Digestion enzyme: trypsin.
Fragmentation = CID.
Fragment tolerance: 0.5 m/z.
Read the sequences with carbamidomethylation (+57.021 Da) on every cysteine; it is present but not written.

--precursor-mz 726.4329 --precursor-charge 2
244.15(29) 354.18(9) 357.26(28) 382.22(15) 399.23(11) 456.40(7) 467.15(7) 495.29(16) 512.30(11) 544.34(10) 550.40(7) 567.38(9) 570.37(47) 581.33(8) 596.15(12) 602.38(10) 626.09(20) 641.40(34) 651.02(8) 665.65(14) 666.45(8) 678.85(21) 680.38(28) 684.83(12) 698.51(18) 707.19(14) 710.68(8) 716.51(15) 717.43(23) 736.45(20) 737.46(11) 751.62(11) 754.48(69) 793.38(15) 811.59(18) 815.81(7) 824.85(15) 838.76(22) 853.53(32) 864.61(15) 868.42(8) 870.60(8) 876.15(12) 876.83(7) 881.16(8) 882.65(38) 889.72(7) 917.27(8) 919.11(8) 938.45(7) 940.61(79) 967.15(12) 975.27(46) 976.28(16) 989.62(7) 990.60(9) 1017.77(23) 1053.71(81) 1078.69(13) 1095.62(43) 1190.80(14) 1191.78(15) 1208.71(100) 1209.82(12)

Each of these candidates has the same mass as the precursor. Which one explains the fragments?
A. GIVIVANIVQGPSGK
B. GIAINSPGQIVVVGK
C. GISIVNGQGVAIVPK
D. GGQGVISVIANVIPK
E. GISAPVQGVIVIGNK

D = GGQGVISVIANVIPK. Matching b and y ions: 1 for A, 3 for B, 7 for C, 16 for D and 3 for E.

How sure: 0.99
Ion assignments: 244.15 y2; 357.26 y3; 382.22 b5-NH3; 399.23 b5; 456.40 y4; 495.29 b6-NH3; 512.30 b6; 570.37 y5; 581.33 b7-H2O; 641.40 y6; 680.38 b8-H2O; 717.43 precursor-H2O++; 736.45 y7-H2O; 754.48 y7; 793.38 b9-H2O; 811.59 b9; 853.53 y8; 882.65 b10; 940.61 y9; 1053.71 y10; 1078.69 b12-NH3; 1095.62 b12; 1190.80 b13-H2O; 1191.78 y12-H2O or b13-NH3; 1208.71 b13; 1209.82 y12